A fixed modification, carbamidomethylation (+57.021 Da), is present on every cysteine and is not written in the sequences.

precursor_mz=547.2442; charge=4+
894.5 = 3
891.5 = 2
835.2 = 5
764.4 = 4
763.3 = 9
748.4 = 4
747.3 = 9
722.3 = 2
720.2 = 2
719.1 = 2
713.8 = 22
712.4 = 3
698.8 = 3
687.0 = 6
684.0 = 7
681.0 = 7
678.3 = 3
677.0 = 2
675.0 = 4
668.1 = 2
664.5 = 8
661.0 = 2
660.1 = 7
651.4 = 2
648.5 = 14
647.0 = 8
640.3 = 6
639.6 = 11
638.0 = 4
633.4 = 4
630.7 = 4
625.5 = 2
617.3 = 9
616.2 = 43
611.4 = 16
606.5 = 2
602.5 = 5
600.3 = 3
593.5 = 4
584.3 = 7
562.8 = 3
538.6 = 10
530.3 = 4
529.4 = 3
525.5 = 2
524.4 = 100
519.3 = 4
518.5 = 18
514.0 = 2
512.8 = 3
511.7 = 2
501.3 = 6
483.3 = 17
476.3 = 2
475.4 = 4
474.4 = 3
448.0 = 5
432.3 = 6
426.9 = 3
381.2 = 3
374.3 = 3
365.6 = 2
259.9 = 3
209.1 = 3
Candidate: HAYEDFKQSDAFNDHFSK 0.99
PTMs: none
Monoisotopic mass: 2184.9501 Da
Mass error: -1.1 ppm
Bonds covered: 9 of 17
Source protein: Signal transduction protein TRAP (traP, Q7A2Q4)
Protein positions: 124-141
Measured neutral mass: 2184.948 Da
Stretches of unproven order: H1-A2, Y3-D5, S9-D10, A11-F12, D14-H15, F16-K18
Assigned peaks: 381.2 is y3 | 633.4 is y5 | 747.3 is y6 | 584.3 is y10++ | 648.5 is y11++ | 524.4 is y13+++ | 209.1 is b2 | 616.2 is b5 | 763.3 is b6 | 611.4 is b10++ | 483.3 is y8++ or b4-H2O | 617.3 is b5 13C | 748.4 is y6 13C | 764.4 is b6 13C

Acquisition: Source species: Staphylococcus aureus subsp. aureus str. Newman. The proteins had been digested by trypsin. Fragment ions were generated by CID. Low-resolution MS/MS; allow 0.5 m/z on fragment masses.